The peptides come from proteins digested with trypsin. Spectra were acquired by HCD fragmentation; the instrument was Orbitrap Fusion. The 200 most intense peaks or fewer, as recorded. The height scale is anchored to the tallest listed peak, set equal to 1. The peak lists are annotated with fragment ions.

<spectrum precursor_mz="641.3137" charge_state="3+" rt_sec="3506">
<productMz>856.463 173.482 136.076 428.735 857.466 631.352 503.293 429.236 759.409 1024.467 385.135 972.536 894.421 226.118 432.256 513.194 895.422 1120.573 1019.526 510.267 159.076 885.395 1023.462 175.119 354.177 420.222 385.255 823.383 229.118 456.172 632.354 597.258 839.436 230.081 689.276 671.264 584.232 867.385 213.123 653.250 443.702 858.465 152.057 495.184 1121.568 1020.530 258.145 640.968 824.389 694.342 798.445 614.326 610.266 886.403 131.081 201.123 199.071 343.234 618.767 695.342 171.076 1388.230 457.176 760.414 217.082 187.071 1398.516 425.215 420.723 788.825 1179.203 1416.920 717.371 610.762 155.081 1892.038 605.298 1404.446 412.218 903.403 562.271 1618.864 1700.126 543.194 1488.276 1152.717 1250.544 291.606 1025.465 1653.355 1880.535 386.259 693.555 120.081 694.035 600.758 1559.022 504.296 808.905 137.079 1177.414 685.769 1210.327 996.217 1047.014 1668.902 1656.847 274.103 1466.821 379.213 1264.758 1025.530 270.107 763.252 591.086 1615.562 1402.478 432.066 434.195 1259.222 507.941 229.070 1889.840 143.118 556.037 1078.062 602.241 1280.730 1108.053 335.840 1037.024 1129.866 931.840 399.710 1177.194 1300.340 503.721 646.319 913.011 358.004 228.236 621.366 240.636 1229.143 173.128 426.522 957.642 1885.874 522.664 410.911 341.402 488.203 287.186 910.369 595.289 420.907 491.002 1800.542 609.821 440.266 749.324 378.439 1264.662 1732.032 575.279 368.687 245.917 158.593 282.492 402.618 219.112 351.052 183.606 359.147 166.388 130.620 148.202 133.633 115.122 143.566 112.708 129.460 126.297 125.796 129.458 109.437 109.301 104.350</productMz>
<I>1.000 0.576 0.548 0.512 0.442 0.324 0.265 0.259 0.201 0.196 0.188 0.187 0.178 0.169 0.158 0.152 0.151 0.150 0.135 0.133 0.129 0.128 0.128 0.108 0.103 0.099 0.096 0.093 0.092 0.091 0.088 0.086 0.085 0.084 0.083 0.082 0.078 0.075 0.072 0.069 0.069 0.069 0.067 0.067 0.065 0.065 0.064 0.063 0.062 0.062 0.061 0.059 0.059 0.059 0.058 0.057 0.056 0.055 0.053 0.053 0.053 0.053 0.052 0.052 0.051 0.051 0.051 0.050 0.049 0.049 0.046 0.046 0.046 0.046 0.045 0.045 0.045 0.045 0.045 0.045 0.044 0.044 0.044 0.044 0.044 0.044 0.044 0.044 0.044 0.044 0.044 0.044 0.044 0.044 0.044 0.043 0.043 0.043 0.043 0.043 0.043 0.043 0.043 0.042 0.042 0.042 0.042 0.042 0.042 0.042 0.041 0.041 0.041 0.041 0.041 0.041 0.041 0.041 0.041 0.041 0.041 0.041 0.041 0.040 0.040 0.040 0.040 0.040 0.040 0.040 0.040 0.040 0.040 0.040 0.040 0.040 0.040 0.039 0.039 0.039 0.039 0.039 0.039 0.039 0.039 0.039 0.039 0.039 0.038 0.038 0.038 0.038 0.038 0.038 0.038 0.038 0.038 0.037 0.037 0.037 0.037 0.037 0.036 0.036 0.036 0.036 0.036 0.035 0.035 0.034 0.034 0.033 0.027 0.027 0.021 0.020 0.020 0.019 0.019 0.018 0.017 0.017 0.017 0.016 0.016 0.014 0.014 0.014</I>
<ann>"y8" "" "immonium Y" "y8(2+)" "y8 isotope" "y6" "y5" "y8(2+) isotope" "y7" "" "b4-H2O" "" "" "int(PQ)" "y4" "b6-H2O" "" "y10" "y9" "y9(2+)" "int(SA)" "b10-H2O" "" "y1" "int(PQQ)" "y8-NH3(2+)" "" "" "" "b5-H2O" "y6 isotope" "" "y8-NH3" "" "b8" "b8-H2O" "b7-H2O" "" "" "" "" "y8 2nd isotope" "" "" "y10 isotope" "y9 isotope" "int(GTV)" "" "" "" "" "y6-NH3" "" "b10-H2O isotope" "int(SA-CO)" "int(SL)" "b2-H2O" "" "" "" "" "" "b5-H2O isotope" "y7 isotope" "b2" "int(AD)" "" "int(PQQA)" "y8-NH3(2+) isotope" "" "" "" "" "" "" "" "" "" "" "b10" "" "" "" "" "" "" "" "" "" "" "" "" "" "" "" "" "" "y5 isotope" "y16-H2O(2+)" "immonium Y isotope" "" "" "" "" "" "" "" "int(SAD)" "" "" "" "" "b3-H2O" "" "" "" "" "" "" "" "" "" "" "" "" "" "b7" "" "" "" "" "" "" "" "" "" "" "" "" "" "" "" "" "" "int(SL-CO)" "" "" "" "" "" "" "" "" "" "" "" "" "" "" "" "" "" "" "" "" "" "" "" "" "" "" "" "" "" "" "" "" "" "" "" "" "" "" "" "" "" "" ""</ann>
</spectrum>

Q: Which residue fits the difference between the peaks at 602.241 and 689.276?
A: Between the peaks lies a gap of 87.035, matching serine (S), for which the residue mass is 87.032.

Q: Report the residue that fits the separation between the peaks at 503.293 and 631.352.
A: Difference 128.059, in line with glutamine (Q) (residue mass 128.059).

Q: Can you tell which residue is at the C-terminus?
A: Arginine, i.e. R.

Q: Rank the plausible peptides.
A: ESADAGASLTYPQQAGTVR (prob. 99%)

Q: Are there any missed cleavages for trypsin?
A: Zero missed sites.

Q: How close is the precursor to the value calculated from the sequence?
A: The computed m/z is 641.3132; the error is therefore +0.8 ppm.